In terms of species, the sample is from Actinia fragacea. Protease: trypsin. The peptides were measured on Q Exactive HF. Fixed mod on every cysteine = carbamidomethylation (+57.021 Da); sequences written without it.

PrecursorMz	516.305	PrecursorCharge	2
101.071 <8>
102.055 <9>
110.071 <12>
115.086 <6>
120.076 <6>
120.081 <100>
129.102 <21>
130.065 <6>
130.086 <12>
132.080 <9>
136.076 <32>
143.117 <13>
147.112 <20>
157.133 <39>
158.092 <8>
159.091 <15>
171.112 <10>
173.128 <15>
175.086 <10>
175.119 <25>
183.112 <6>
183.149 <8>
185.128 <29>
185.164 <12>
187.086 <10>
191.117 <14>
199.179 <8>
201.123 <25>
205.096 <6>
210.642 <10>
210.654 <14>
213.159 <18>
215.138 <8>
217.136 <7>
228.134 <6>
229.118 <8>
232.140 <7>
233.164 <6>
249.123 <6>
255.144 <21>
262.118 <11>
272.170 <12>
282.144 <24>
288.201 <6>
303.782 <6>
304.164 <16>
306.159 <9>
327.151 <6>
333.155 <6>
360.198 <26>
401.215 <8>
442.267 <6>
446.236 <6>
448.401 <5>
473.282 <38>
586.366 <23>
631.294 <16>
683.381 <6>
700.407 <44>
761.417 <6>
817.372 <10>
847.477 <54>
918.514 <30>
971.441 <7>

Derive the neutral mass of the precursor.
1030.595 Da = 2 × (m/z − 1.00728).

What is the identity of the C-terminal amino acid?
Arginine (R)

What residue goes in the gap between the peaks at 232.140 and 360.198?
Gap: 128.058 | Match: glutamine (Q) | Residue mass: 128.059

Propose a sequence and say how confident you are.
1. IAFNLLQGR 99%

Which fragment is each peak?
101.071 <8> immonium Q
102.055 <9> ?
110.071 <12> ?
115.086 <6> ?
120.076 <6> ?
120.081 <100> immonium F
129.102 <21> ?
130.065 <6> ?
130.086 <12> ?
132.080 <9> ?
136.076 <32> ?
143.117 <13> ?
147.112 <20> ?
157.133 <39> a2
158.092 <8> y1-NH3
159.091 <15> ?
171.112 <10> ?
173.128 <15> ?
175.086 <10> ?
175.119 <25> y1
183.112 <6> ?
183.149 <8> ?
185.128 <29> b2
185.164 <12> ?
187.086 <10> ?
191.117 <14> ?
199.179 <8> ?
201.123 <25> ?
205.096 <6> ?
210.642 <10> ?
210.654 <14> ?
213.159 <18> ?
215.138 <8> ?
217.136 <7> ?
228.134 <6> NL internal
229.118 <8> ?
232.140 <7> y2
233.164 <6> ?
249.123 <6> ?
255.144 <21> ?
262.118 <11> FN internal
272.170 <12> ?
282.144 <24> ?
288.201 <6> ?
303.782 <6> ?
304.164 <16> ?
306.159 <9> ?
327.151 <6> ?
333.155 <6> AFN internal
360.198 <26> y3
401.215 <8> ?
442.267 <6> ?
446.236 <6> b4
448.401 <5> ?
473.282 <38> y4
586.366 <23> y5
631.294 <16> ?
683.381 <6> y6-NH3
700.407 <44> y6
761.417 <6> ?
817.372 <10> ?
847.477 <54> y7
918.514 <30> y8
971.441 <7> ?

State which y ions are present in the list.
y1, y2, y3, y4, y5, y6, y7 and y8.

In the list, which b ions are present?
b2 and b4.

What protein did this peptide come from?
Voltage-dependent calcium channel subunit alpha-2/delta-1-like (LOC116291448, A0A6P8HPB9, Actinia tenebrosa), residues 345 to 353.